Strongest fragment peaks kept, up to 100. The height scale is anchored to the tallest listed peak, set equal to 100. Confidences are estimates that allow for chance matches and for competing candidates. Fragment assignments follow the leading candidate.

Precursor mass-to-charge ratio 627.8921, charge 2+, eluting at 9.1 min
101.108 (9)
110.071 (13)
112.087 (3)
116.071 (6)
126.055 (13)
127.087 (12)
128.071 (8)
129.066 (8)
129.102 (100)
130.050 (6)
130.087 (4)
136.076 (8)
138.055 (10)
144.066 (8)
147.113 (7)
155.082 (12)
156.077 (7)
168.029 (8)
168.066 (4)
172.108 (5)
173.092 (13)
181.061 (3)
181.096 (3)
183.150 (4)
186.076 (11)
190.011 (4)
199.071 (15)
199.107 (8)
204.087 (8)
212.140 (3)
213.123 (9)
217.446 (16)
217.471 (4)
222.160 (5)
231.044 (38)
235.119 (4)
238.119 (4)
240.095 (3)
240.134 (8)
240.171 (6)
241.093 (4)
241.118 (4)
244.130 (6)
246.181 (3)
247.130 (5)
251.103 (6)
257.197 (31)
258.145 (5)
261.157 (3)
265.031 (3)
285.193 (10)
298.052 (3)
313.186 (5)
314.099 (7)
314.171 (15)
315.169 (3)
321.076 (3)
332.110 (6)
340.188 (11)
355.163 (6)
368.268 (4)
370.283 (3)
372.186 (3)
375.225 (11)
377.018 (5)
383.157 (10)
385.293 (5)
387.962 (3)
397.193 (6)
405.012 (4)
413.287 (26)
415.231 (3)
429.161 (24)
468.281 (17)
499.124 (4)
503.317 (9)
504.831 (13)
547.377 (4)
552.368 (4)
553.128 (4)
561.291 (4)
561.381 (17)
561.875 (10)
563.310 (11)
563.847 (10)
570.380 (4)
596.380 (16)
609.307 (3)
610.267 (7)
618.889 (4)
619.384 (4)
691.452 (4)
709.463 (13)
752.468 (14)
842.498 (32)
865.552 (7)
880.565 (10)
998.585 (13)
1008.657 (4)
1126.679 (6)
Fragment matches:
a1+: 101.11
b2-NH3+: 240.17
y2+: 247.13
b2+: 257.20
internal-KGV: 285.19
internal-PLE: 340.19
internal-KKL: 370.28
y3+: 375.23
a4+: 385.29
b4+: 413.29
internal-PLEK: 468.28
y4+: 503.32
b9++: 504.83
b10-H2O++: 552.37
b10++: 561.38
y10++: 563.85
internal-PLEKK: 596.38
prec-H2O++: 618.89
prec-NH3++: 619.38
internal-PLEKKL: 709.46
b7+: 752.47
y7+: 842.50
b8+: 880.57
y9+: 998.59
b9+: 1008.66
y10+: 1126.68
Rank 1: KKGVPLEKKLD
Estimated confidence: very strong, 99%
Mods: none
Molecular formula: C57H103N15O16
Theoretical neutral mass: 1253.7707 Da
Precursor error: -0.9 ppm
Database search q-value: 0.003
Organism: Hermetia illucens
Observed mass: 1253.770 Da
Order not fixed by the main ion series: G3-V4, P5-E7

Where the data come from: Taxon: Hermetia illucens. These are peptides measured without any protease digest. MS2 spectra: HCD, acquired on Q Exactive HF-X.